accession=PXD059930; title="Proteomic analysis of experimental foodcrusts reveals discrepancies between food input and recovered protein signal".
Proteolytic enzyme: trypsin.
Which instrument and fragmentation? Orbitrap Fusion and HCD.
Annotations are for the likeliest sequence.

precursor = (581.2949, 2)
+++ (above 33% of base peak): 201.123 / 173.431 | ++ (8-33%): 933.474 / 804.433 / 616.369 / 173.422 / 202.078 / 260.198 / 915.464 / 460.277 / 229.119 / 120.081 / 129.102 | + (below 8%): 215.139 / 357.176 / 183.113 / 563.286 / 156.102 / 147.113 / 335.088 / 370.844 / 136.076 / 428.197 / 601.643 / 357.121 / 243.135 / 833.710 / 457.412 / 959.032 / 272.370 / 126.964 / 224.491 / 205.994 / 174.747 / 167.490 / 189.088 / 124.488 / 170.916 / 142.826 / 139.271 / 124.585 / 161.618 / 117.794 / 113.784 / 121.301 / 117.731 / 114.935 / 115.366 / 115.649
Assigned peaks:
| m/z | ion |
|---|---|
| 147.113 | y_1 +K |
| 260.198 | y_2 +I |
| 460.277 | y_4 +AE |
| 616.369 | y_6 +GV |
| 804.433 | y_8 +GM |
| 933.474 | y_9 +E |
| 229.119 | b_2 +DI |
| 129.102 | y_1-H2O |
| 915.464 | y_9-H2O |
| 201.123 | a_2 |
| 215.139 | IE-CO internal |
| 243.135 | IE internal |
| 357.176 | GVAE internal |
Peptide: DIEGMGVAEIK, 99%
Modifications: none
Molecular formula: C49H84N12O18S
Calculated monoisotopic mass: 1160.5747 Da
Error: +0.4 ppm
Explained intensity: 52%
Bonds covered: 6 of 10
Measured neutral mass: 1160.575 Da